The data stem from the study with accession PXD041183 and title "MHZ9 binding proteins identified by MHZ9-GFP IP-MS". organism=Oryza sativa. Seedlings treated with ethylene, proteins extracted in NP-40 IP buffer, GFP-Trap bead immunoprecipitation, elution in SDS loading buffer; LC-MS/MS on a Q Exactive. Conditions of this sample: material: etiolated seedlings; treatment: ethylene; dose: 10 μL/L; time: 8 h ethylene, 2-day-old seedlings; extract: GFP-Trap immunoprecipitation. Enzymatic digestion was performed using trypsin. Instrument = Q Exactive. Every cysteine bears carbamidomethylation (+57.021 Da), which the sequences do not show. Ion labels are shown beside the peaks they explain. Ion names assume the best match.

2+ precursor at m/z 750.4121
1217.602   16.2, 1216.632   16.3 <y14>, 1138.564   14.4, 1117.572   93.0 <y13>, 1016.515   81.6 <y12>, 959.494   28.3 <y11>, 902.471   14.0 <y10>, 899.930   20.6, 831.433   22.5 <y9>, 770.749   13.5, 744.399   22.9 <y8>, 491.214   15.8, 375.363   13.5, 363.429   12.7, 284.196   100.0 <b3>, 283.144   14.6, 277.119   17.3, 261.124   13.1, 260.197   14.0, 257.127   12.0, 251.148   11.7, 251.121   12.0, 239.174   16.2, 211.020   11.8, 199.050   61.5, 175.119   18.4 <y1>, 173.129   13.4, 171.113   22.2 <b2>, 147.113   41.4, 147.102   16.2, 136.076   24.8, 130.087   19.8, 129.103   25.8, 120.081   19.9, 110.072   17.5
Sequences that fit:
- VAIVTGGASGIGEAAAR (very strong)
Molecular formula: C63H110N20O22
Theoretical neutral mass: 1498.8104 Da
Matched intensity: 47%
Bonds covered: 9 of 16
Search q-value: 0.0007
Observed mass: 1498.810 Da
Residues whose order the peaks leave open: V1-A2, G10-A16